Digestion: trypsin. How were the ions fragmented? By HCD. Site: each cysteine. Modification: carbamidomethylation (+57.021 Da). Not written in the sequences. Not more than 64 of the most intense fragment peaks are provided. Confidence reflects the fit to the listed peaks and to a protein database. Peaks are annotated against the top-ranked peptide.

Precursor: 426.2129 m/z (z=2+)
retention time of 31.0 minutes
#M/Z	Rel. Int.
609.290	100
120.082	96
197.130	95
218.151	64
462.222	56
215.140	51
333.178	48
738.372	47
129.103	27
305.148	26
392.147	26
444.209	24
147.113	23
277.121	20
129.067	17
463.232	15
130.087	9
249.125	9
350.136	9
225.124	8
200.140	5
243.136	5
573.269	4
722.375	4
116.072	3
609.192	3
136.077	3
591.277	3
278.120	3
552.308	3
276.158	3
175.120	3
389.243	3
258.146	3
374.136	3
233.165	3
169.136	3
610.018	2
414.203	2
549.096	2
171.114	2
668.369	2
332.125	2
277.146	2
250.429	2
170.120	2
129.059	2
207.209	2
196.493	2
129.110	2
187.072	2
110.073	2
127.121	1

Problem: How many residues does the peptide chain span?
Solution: Peptide length = 7 residues.

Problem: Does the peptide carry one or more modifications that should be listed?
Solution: No modifications to list.

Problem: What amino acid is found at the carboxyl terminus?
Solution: K = lysine.

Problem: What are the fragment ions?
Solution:
| m/z | ion |
|---|---|
| 147.113 | y1 +K |
| 218.151 | y2 +A |
| 333.178 | y3 +D |
| 462.222 | y4 +E |
| 609.290 | y5 +F |
| 305.148 | y5 2+ |
| 722.375 | y6 +I |
| 243.136 | b2 +EI |
| 129.103 | y1-H2O |
| 130.087 | y1-NH3 |
| 200.140 | y2-H2O |
| 444.209 | y4-H2O |
| 591.277 | y5-H2O |
| 225.124 | b2-H2O |
| 215.140 | a2 |
| 187.072 | int DA |
| 249.125 | int FE-CO |
| 277.121 | int FE |
| 374.136 | int FED-H2O |
| 392.147 | int FED |
| 120.082 | immonium F |

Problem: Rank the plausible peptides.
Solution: {"EIFEDAK": "very high"}

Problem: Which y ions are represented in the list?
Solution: y1, y2, y3, y4, y5 and y6.

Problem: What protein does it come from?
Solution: Collectin-12 (COLEC12, Q5KU26), residues 626 to 632.

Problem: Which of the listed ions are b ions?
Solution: b2.

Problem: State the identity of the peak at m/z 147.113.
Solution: The identity of the m/z 147.113 peak is y1: the last residue (K), charge 1+.